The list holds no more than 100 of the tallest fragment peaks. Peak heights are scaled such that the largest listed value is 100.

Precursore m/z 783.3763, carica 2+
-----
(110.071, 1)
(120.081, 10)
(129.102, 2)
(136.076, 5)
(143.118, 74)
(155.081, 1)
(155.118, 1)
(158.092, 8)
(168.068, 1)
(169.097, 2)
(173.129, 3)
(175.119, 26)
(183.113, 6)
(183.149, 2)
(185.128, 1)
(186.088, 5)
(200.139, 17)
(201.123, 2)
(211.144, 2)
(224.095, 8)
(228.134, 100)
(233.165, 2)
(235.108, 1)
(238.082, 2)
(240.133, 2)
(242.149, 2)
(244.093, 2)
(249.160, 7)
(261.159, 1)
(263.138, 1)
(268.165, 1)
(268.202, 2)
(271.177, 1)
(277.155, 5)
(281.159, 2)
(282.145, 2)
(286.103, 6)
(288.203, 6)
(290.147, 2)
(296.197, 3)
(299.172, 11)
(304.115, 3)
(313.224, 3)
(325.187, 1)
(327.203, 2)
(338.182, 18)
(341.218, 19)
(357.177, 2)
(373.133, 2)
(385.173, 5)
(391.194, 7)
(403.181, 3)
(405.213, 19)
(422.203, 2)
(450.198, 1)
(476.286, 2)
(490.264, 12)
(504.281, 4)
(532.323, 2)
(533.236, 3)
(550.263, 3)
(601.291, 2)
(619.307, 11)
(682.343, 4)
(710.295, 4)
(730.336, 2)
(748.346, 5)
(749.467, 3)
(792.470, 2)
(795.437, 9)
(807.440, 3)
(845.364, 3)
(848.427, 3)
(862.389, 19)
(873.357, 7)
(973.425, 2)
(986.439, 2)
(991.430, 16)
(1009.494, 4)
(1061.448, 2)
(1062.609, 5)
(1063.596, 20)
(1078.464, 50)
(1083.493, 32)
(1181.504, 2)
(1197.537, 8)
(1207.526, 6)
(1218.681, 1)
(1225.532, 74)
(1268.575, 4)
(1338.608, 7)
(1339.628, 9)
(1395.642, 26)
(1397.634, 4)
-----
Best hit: (+57.02)-IGIFSENEEVTDR (confidence 90%)
Mods: carbamidomethylation on the N-terminus
Chemical formula: C66H104N18O26
Calculated mass: 1564.7369 Da
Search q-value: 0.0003
Protein: Sarcoplasmic/endoplasmic reticulum calcium ATPase 1 (Atp2a1, Q8R429)
Protein positions: 639-651
Species: Mus musculus
Precursor neutral mass: 1564.738 Da
Stretches of unproven order: none
Fragment matches: y1 at 175.119, y2 at 290.147, y3 at 391.194, y4 at 490.264, y5 at 619.307, y6 at 748.346, y7 at 862.389, y8 at 991.430, y9 at 1078.464, y10 at 1225.532, y11 at 1338.608, y12 at 1395.642, b2 at 228.134, b3 at 341.218, y1-NH3 at 158.092, y5-H2O at 601.291, y6-H2O at 730.336, y7-NH3 at 845.364, y8-H2O at 973.425, y9-NH3 at 1061.448, y10-H2O at 1207.526, a1 at 143.118, a2 at 200.139, a3 at 313.224, int(VT-CO) at 173.129, int(VT-H2O) at 183.113, int(VT) at 201.123, int(IF-CO) at 233.165, int(FS) at 235.108, int(EN) at 244.093, int(IF) at 261.159, int(ENE) at 373.133, int(GIFS) at 405.213, immonium F at 120.081

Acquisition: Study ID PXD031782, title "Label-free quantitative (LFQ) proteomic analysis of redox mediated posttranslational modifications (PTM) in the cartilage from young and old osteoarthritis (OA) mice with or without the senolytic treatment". The sample material stems from Mus musculus. Cartilage digested with hyaluronidase and collagenase, sequential 1 M NaCl then guanidine HCl extraction, SDS-PAGE and trypsin digestion; label-free LC-MS/MS on Q Exactive HF with open search for oxidative PTMs. Recorded for this sample: strain: C57BL/6; material: knee joint cartilage; health: osteoarthritis (anterior cruciate ligament transection). Peptides were generated by digestion with trypsin. Acquisition instrument: Q Exactive HF.